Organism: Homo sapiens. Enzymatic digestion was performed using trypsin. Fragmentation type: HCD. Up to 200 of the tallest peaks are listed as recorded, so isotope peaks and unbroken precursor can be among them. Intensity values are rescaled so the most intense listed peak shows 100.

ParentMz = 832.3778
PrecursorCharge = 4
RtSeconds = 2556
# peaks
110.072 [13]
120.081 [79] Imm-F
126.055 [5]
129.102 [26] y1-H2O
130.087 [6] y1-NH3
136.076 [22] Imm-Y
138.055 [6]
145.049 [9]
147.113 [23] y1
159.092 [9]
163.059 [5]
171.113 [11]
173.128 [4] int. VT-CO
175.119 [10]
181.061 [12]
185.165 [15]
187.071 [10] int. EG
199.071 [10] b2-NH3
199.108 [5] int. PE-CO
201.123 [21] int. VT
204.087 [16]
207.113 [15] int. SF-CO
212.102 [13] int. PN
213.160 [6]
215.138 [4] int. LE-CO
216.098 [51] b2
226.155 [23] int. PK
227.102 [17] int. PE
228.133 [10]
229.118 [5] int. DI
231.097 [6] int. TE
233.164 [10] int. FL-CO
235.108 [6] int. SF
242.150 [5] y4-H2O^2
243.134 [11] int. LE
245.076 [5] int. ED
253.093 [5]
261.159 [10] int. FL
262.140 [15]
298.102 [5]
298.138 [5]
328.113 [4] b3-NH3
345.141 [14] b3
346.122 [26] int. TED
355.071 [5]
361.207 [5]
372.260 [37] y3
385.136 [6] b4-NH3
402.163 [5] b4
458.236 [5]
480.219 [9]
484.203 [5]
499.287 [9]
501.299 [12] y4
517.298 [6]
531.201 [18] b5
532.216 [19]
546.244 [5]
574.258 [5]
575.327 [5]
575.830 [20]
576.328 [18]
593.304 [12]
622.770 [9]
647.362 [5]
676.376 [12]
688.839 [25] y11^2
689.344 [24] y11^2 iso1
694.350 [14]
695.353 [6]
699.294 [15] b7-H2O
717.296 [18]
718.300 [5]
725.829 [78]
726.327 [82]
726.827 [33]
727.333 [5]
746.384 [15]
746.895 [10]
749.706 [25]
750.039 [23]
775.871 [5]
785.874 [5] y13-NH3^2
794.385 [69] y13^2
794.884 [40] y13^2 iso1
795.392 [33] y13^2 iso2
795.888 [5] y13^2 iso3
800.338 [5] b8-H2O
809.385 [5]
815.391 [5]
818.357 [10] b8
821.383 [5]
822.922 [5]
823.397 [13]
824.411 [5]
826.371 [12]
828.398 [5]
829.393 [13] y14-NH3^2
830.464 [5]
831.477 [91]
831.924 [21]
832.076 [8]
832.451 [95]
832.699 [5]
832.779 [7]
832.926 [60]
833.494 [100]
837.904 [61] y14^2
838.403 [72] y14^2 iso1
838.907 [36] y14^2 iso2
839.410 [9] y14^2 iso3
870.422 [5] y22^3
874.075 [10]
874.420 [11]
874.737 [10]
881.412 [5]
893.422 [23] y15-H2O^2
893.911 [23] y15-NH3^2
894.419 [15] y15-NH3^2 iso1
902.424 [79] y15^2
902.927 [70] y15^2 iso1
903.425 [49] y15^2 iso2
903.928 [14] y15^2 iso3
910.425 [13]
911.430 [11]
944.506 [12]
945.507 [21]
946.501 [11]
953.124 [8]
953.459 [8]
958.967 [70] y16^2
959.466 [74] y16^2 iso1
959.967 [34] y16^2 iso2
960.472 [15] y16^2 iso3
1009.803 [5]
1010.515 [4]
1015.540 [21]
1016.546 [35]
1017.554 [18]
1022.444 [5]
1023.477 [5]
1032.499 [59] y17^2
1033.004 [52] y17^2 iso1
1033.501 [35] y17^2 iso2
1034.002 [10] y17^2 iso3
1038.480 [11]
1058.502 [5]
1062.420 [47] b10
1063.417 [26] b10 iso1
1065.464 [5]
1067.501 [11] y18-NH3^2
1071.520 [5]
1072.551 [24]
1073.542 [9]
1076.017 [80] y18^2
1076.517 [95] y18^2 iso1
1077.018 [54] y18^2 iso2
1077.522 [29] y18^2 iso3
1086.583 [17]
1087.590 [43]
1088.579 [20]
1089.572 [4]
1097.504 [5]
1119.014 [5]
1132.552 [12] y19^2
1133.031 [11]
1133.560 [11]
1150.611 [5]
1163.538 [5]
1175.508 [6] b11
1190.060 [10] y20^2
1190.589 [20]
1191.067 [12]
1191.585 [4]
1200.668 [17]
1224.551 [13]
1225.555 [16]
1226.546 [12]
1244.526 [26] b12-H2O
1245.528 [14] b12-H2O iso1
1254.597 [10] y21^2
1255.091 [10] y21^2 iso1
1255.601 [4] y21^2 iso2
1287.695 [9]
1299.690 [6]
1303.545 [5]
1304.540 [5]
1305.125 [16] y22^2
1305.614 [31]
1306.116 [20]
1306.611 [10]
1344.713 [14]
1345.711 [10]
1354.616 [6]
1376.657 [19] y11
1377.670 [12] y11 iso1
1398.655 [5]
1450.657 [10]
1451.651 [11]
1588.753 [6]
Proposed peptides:
- SQEGESVTEDISFLESPNPENKDYEEPKK isolated at M+1 (strong, 90%)
Modified residues: none | Explained intensity: 54% | Bonds covered: 18 of 28 | Protein match: Protein sel-1 homolog 1 (SEL1L, Q9UBV2) | Position in protein: 81-109 | Observed mass: 3325.482 Da (M+1 peak) | Order not shown by the fragments: S1-Q2, S6-V7, P17-N18, P19-E25, P27-K28